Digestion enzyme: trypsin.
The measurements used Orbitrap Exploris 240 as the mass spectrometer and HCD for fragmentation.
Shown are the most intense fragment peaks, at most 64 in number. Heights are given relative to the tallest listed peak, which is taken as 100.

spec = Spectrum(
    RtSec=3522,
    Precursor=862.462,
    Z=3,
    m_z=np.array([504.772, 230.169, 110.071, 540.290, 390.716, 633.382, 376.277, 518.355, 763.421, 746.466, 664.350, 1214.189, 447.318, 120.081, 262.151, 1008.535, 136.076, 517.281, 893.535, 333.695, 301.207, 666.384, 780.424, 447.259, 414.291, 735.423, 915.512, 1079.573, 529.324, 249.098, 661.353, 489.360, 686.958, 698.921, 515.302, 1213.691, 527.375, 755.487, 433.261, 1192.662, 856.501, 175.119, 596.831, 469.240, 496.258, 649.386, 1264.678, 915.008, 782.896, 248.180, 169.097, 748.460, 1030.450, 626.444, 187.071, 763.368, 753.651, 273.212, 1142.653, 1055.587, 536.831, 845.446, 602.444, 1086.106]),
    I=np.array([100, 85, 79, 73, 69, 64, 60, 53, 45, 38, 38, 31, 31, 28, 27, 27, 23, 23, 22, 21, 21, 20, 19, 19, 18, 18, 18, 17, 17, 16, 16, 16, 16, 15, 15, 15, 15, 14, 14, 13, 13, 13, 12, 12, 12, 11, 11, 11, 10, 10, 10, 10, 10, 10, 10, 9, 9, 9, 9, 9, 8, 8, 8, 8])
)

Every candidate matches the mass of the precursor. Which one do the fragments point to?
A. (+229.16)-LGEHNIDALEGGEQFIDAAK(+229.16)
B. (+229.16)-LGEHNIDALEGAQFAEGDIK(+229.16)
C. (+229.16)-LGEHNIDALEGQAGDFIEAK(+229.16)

Choice A, (+229.16)-LGEHNIDALEGGEQFIDAAK(+229.16). Matched b and y fragment ions: 21 for A, 16 for B and 16 for C.

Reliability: secure
Marked peaks: imm. H = 110.071; imm. F = 120.081; internal GE = 187.071; whole tag = 230.169; b4(2+) = 333.695; y1 = 376.277; b5(2+) = 390.716; b6(2+) = 447.259; y2 = 447.318; b7-NH3(2+) = 496.258; b7(2+) = 504.772; y3 = 518.355; b3 = 529.324; b8(2+) = 540.290; b9(2+) = 596.831; y4 = 633.382; b10(2+) = 661.353; b4 = 666.384; y5 = 746.466; b5 = 780.424; b13(2+) = 782.896; y6 = 893.535; b7 = 1008.535; b8 = 1079.573; b9 = 1192.662; y10 = 1264.678